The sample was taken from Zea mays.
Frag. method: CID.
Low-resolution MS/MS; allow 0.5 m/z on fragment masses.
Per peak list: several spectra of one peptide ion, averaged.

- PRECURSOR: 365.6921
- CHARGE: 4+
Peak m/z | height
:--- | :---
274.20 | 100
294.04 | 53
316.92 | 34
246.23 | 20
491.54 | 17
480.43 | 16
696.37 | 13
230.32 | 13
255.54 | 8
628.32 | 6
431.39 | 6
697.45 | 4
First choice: [TMT6plex]-LHFHDC[Carbamidomethyl]FVR (prob. 0.95)
PTMs: a TMT 6/10/11-plex tag on the N-terminus and carbamidomethylation on C6 | Calculated monoisotopic mass: 1458.7393 Da | Matched intensity: 69% | Backbone bonds with an ion: 4 of 8 | Order not fixed by the main ion series: L1-H2, F3-H4, C6-F7, V8-R9
Annotated peaks: 255.54: b4(3+), 274.20: y2, 294.04: b5(3+), 431.39: b5-18(2+), 480.43: b2, 696.37: y5, 697.45: y5 13C